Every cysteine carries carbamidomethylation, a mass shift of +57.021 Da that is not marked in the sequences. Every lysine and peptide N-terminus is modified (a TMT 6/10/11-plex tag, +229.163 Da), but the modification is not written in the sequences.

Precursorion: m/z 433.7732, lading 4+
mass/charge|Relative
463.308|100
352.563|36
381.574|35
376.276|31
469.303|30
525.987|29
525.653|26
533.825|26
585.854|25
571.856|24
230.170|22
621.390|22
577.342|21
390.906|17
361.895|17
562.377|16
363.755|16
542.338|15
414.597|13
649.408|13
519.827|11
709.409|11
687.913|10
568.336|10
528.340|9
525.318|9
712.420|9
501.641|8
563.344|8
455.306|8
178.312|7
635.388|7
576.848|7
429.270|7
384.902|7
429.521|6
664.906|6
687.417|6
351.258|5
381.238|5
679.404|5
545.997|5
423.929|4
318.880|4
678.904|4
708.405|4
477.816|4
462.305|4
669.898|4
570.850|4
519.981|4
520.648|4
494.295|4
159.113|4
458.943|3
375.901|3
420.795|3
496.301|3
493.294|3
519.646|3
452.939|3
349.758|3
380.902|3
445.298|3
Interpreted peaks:
y1 +K	376.276
y2 +S	463.308
y3 +V	562.377
y4 +S	649.408
b3(2+) +KRP	420.795
b4(2+) +N	477.816
b4(3+)	318.880
b5(2+) +E	542.338
b5(3+)	361.895
b6(2+) +S	585.854
b6(3+)	390.906
b7(2+) +V	635.388
b7(3+)	423.929
b8(2+) +S	678.904
b8(3+)	452.939
y2-H2O	445.298
b2-NH3(2+)	363.755
b4-NH3(2+)	469.303
b5-NH3(2+)	533.825
b6-H2O(2+)	576.848
b6-NH3(2+)	577.342
b8-H2O(2+)	669.898
parent-H2O(4+)	429.270
parent-NH3(4+)	429.521
cleaved tag	230.170
b8(2+) 13C	679.404
Best hit: KRPNESVSK
Est. probability: 0.99
PTMs: only the fixed ones; Chemical formula: C67[13C]12H137N18[15N]3O21; Precursor error: +1.5 ppm; Share of listed intensity explained: 53%; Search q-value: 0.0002

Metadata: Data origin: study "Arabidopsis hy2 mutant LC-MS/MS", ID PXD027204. This one is from Arabidopsis thaliana. Recorded for this sample: strain: Col-4; material: seedlings; genotype: wild type; medium: half-strength Murashige and Skoog, 1% sucrose, agar; fraction: 5. Protease: trypsin. Peptides were fragmented with HCD and the spectra were recorded on Orbitrap Fusion Lumos.